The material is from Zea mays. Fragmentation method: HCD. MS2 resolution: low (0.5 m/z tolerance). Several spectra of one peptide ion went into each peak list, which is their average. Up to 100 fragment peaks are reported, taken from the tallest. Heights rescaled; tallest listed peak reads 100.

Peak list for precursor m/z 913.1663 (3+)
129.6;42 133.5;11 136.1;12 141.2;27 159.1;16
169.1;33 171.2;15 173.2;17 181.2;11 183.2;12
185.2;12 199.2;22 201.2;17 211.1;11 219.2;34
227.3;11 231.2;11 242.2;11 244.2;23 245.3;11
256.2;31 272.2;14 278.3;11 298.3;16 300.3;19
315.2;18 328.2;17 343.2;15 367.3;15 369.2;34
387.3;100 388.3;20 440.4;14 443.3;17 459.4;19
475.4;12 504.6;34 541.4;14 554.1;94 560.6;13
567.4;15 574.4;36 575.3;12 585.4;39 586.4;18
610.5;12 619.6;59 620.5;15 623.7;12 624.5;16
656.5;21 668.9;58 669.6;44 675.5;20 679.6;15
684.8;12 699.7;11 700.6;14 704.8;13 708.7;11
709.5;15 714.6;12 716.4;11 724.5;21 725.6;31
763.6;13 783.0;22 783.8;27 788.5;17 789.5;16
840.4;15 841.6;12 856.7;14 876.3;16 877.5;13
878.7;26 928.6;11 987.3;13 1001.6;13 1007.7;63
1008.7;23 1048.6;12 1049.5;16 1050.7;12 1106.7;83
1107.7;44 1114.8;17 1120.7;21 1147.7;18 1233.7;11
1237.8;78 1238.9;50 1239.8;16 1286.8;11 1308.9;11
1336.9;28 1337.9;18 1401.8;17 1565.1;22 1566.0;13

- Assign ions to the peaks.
  219.2,y2 +SL
387.3,y4 +PA
585.4,y6 +PT
656.5,y7 +A
1401.8,y14
185.2,b2 +AL
440.4,b4 +VR
763.6,b7 +PLL
878.7,b8 +D
1007.7,b9 +E
504.6,b9++
1106.7,b10 +V
554.1,b10++
1237.8,b11 +M
619.6,b11++
1336.9,b12 +V
668.9,b12++
725.6,b13++ +L
1565.1,b14 +D
783.0,b14++
856.7,b15++ +F
201.2,y2-H2O
272.2,y3-H2O
567.4,y6-H2O
256.2,a3
1308.9,a12
388.3,y4 M+1
586.4,y6 M+1
1107.7,b10 M+1
1238.9,b11 M+1
1337.9,b12 M+1
1566.0,b14 M+1

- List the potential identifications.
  {"ALVRPLLDEVMVLDFVVGDAPTPASL": "99%"}

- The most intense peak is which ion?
  m/z 387.3 is assigned as y4, that is, the last 4 residues (PASL), charge 1+.

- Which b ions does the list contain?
  b2, b4, b7, b8, b9, b10, b11, b12, b13, b14 and b15.

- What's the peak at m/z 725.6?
  The m/z 725.6 peak is b13++, meaning the first 13 residues (ALVRPLLDEVMVL), charge 2+.

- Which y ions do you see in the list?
  y2, y4, y6, y7 and y14.